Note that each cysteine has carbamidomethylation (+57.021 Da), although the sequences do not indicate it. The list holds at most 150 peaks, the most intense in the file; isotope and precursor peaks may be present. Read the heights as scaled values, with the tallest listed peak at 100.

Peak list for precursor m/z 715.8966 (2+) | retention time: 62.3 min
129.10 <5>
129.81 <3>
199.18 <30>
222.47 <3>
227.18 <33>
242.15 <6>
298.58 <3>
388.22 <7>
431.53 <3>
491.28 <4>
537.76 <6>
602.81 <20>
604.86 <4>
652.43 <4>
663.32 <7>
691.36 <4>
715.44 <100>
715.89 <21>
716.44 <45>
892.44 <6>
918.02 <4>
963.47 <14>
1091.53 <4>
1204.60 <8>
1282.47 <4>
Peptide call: IILQATQGDSKEK, confident, 99%
Modifications: none | Elemental formula: C61H107N17O22 | Theoretical neutral mass: 1429.7777 Da | Error: +0.7 ppm | Bond coverage: 6 of 12
Peak annotations:
y4 491.28
y6 663.32
y8 892.44
y9 963.47
y10 1091.53
y11 1204.60
y11++ 602.81
b2 227.18
y1-H2O 129.10
y10-NH3++ 537.76
a2 199.18
precursor++ 715.89
internal LQ 242.15

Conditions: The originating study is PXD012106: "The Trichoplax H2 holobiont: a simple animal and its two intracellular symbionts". The sample material stems from Trichoplax sp. H2. Sample conditions: material: whole animals. enzyme=trypsin. Spectra were acquired by HCD fragmentation; the instrument was Q Exactive.